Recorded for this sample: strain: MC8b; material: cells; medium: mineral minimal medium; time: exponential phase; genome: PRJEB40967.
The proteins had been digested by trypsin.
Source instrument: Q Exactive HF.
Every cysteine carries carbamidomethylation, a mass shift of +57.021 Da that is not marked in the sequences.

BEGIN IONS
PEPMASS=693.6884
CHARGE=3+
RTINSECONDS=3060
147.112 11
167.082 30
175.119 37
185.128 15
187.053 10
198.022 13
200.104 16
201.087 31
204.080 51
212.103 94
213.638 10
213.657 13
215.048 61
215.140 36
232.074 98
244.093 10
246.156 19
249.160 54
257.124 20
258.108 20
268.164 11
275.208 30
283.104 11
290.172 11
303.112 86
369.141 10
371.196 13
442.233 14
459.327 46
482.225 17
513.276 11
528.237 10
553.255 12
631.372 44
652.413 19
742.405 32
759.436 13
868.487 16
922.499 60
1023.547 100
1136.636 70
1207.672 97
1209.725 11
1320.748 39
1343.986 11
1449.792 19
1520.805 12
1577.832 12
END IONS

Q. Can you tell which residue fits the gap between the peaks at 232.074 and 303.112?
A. Measured gap 71.038 versus residue mass 71.037: a match to alanine (A).

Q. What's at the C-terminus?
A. The residue is lysine (K).

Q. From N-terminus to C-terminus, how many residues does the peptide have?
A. The peptide is 20 residues long.

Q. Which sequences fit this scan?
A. ACAAQGAEIALTYQGDALKK
Confidence in the match: almost certain, 99%
Competing matches: none close

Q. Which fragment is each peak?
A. {"147.112": "y1", "275.208": "y2", "459.327": "y4", "631.372": "y6", "759.436": "y7", "922.499": "y8", "1023.547": "y9", "1136.636": "y10", "1207.672": "y11", "1320.748": "y12", "1449.792": "y13", "1577.832": "y15", "232.074": "b2", "303.112": "b3", "742.405": "y7-17", "204.080": "a2", "185.128": "IA internal", "200.104": "AQ internal", "201.087": "AE internal", "215.140": "LT internal", "244.093": "GDA internal", "257.124": "AQG internal", "258.108": "GAE internal"}

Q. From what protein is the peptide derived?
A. Enoyl-[acyl-carrier-protein] reductase [NADH] (SAMN04488557_2115, A0A1I7NGW4, Hyphomicrobium facile), residues 39 to 58.

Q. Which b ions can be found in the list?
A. b2 and b3.

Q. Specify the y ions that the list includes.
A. y1, y2, y4, y6, y7, y8, y9, y10, y11, y12, y13 and y15.